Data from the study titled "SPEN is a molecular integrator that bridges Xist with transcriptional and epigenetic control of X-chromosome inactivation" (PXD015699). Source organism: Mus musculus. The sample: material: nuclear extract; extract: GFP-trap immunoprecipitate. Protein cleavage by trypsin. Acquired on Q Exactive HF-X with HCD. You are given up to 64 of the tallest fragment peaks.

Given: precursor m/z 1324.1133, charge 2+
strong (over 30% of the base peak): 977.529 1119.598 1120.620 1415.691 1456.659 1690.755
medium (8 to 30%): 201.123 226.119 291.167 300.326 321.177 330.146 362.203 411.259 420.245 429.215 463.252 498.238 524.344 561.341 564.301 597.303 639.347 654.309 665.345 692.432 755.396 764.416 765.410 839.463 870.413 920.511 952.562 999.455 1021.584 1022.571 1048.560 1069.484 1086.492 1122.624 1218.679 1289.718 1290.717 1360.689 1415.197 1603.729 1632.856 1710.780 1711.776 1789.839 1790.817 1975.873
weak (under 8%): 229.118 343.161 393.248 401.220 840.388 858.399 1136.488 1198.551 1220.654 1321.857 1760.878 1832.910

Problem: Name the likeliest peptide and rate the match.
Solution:
1) EVLNDTWVSFPSWSEDSTFVSSK | very high

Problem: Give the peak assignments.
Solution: y3 = 321.177, y4 = 420.245, y7 = 755.396, y8 = 870.413, y9 = 999.455, y10 = 1086.492, y13 = 1456.659, y14 = 1603.729, y15 = 1690.755, y16 = 1789.839, b2 = 229.118, b7 = 858.399, b6-H2O = 654.309, b7-H2O = 840.388, a2 = 201.123, int. LND = 343.161

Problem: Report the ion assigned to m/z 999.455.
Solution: The ion y9 accounts for m/z 999.455: the last 9 residues (EDSTFVSSK), charge 1+.

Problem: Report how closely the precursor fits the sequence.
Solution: The m/z should be 1324.1136 in theory, so the error is -0.2 ppm.

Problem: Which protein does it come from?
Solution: Paired amphipathic helix protein Sin3a (Sin3a, Q60520), residues 580 to 602; it is shared, with other genes numbering 1.

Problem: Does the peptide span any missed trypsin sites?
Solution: It has none.